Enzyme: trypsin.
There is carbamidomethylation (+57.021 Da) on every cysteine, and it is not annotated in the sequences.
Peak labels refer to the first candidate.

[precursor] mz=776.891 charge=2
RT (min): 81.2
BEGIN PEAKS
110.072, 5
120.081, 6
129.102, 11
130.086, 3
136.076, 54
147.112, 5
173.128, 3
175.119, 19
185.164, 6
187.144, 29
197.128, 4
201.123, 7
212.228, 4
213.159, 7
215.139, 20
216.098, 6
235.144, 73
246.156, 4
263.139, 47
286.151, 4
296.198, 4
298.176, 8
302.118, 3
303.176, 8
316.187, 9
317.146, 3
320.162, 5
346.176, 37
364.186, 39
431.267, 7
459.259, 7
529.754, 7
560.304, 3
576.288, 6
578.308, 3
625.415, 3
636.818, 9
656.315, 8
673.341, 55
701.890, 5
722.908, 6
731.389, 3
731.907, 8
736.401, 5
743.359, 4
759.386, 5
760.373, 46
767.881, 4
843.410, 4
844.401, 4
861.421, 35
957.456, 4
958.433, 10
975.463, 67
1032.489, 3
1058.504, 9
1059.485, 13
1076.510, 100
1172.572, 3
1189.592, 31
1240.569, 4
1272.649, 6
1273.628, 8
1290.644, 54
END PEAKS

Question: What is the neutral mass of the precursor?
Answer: Taking the proton mass 1.00728 off the m/z and then multiplying by 2 gives 1551.767 Da.

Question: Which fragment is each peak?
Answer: 136.076 (immonium Y), 173.128 (internal VT-CO), 175.119 (y1+), 187.144 (internal TL-CO), 197.128 (internal TL-H2O), 201.123 (internal VT), 215.139 (internal TL), 216.098 (internal TN), 235.144 (a2+), 263.139 (b2+), 286.151 (y2-NH3+), 298.176 (internal TLT-H2O), 303.176 (y2+), 316.187 (internal TLT), 317.146 (internal TNT), 346.176 (b3-H2O+), 364.186 (b3+), 459.259 (b4-H2O+), 529.754 (y9-H2O++), 560.304 (b5-H2O+), 576.288 (y4+), 636.818 (y11-H2O++), 656.315 (y5-NH3+), 673.341 (y5+), 760.373 (y6+), 767.881 (precursor-H2O++), 843.410 (y7-H2O+), 844.401 (y7-NH3+), 861.421 (y7+), 957.456 (y8-H2O+), 958.433 (y8-NH3+), 975.463 (y8+), 1058.504 (y9-H2O+), 1059.485 (y9-NH3+), 1076.510 (y9+), 1172.572 (y10-NH3+), 1189.592 (y10+), 1290.644 (y11+)

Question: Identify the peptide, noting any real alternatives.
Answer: YVTLTNTSPSWQR
Match confidence: confident
Alternatives: -

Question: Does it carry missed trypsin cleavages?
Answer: Missed cleavages: none.

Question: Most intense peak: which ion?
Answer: The peak at m/z 1076.510 is the ion y9+, which here means the last 9 residues (TNTSPSWQR), charge 1+.

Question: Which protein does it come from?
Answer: G-protein coupled receptor 182 (Gpr182, P43142), residues 148 to 160.